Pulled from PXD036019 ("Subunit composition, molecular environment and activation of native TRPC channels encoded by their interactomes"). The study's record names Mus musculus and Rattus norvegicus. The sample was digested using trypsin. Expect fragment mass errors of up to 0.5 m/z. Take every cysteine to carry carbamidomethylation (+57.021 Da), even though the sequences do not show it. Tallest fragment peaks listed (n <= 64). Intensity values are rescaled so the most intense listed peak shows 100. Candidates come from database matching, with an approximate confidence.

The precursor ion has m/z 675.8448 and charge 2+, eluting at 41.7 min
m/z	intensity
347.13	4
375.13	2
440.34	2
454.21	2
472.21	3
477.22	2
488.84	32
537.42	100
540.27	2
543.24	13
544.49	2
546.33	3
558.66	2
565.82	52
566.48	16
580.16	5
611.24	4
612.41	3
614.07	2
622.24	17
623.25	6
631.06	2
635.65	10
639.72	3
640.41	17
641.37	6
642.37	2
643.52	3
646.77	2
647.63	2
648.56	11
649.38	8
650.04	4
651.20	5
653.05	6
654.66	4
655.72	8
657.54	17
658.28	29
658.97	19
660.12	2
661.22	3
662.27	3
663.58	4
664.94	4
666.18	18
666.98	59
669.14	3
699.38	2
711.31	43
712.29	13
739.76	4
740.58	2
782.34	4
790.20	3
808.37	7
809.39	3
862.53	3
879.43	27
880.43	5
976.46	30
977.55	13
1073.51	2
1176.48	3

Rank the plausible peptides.
  GYGPPPAPAPAAER, probability 0.99

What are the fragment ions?
543.24: y(5), 711.31: y(7), 782.34: y(8), 879.43: y(9), 976.46: y(10), 488.84: y(10)(2+), 1073.51: y(11), 537.42: y(11)(2+), 565.82: y(12)(2+), 472.21: b(5), 640.41: b(7), 808.37: b(9), 1176.48: b(13), 454.21: b(5)-18, 622.24: b(7)-18, 347.13: a(4), 666.98: prec-18(2+), 623.25: b(7)-18 13C, 641.37: b(7) 13C, 712.29: y(7) 13C, 809.39: b(9) 13C, 880.43: y(9) 13C, 977.55: y(10) 13C

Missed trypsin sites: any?
Missed sites: 0.